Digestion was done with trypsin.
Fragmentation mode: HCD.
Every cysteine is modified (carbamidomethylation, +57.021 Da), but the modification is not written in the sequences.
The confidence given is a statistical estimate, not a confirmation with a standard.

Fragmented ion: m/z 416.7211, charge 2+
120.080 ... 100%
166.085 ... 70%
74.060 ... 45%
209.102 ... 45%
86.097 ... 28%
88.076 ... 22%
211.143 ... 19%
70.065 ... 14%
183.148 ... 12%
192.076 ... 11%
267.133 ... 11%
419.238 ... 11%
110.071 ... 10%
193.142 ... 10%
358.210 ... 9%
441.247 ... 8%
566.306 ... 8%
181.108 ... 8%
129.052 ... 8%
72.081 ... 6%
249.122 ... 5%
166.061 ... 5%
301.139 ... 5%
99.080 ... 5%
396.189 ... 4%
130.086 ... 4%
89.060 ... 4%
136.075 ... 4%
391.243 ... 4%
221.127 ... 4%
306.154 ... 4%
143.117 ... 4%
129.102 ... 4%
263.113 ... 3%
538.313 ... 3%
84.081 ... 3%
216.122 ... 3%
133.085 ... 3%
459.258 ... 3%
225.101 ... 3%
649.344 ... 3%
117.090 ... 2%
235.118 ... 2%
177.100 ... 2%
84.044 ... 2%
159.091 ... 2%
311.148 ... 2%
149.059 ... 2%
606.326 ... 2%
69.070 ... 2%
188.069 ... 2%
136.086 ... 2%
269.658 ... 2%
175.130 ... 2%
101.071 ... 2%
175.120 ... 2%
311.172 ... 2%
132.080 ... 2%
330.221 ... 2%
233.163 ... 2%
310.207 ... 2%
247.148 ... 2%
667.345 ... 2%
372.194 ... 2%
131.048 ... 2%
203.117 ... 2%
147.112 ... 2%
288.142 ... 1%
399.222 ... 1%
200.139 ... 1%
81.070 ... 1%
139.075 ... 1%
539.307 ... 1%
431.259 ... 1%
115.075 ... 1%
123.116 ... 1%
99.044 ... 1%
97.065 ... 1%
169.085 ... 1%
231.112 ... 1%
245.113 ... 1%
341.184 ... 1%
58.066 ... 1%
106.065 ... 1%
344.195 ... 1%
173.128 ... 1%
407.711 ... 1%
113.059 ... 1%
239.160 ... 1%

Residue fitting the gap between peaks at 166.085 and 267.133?
Gap: 101.048 | Match: threonine (T) | Residue mass: 101.048

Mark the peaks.
70.065  immonium P
74.060  immonium T
86.097  immonium L/I
110.071  immonium H
120.080  immonium F
166.085  y1
181.108  a2
183.148  PL-CO internal
209.102  b2
211.143  PL internal
235.118  HP internal
249.122  y2-H2O
267.133  y2
288.142  b3-H2O
306.154  b3
358.210  PLF internal
372.194  y6-H2O^2
391.243  a4
396.189  y3-H2O
407.711  prec-H2O^2
419.238  b4
459.258  PLFT internal
538.313  a5
566.306  b5
606.326  y5-H2O
649.344  b6-H2O

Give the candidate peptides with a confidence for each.
AHPLFTF
Reliability: high
Alternatives: none

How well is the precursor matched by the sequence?
The error is -0.3 ppm, given a calculated m/z of 416.7212.

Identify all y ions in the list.
y1 and y2.

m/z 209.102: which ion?
Ion: b2. m/z: 209.102. Corresponds to the first 2 residues (AH), charge 1+.